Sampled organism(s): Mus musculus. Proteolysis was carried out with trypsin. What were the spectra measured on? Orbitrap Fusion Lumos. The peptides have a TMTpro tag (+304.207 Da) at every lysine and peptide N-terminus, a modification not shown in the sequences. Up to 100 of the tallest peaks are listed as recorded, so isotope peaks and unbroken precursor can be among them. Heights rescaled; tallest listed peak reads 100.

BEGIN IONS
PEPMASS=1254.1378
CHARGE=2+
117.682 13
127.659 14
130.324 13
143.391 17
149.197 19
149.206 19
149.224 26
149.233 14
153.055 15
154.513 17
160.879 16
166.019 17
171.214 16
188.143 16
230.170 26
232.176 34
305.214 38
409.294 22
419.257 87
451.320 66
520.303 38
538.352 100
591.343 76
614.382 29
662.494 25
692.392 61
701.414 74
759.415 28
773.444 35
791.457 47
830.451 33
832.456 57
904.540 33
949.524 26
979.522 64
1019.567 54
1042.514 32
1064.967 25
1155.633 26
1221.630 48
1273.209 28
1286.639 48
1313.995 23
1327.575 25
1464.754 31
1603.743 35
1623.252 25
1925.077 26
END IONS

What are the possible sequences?
  NTATVLDSDGSYFMYSK [high, 99%]

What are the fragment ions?
  538.352 y2
  419.257 b1
  591.343 b3
  701.414 y3
  451.320 y1
  979.522 y5
  692.392 b4
  832.456 y4
  1019.567 b7
  1286.639 y8
  1221.630 b9
  791.457 b5
  520.303 b2
  305.214 intact tag
  773.444 b5-H2O
  904.540 b6

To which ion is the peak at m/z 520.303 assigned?
Ion b2 is the peak at m/z 520.303: the first 2 residues (NT), charge 1+.

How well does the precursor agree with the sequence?
m/z (calc) = 1254.1346; error = +2.5 ppm.

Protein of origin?
Ig gamma-2A chain C region secreted form (P01864), residues 281 to 297; it is shared, with other genes numbering 4.